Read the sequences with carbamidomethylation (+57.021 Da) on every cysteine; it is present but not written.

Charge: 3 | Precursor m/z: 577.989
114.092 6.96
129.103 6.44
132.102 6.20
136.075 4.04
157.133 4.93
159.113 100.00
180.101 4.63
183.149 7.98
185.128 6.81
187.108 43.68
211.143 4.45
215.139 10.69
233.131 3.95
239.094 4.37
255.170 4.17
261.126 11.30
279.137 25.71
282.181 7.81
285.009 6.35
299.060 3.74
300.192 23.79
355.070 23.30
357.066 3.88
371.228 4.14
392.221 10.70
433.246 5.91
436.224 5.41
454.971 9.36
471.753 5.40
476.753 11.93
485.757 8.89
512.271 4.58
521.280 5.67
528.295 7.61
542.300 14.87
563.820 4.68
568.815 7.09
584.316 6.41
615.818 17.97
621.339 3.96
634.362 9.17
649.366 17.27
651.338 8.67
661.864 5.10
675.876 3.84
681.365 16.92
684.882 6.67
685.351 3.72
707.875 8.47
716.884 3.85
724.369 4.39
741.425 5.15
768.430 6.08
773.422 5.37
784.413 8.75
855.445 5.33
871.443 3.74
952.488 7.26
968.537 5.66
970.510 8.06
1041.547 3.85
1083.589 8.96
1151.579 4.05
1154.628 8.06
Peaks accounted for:
132.10	y1
279.14	y2
392.22	y3
1151.58	y10
681.37	y12++
716.88	y13++
773.42	y14++
187.11	b2
300.19	b3
371.23	b4
1154.63	b11
621.34	b12++
114.09	y1-H2O
215.14	y2-CH4SO
261.13	y2-H2O
649.37	y12-CH4SO++
684.88	y13-CH4SO++
707.88	y13-H2O++
741.43	y14-CH4SO++
282.18	b3-H2O
568.82	b11-H2O++
661.86	b13-H2O++
159.11	a2
157.13	internal IA-CO
183.15	internal PL-CO
185.13	internal IA
211.14	internal PL
Peptide matches:
1) SVIAPLAEHHVSVLM(ox)L	99%
Modified residues: oxidation on M15; Elemental formula: C78H130N20O22S; Explained intensity: 58%; Protein: Cytosolic arginine sensor for mTORC1 subunit 1 (CASTOR1, Q8WTX7); Residues: 100-115; Neutral mass: 1730.945 Da

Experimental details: Organism of origin: Homo sapiens. Fragmentation used: HCD.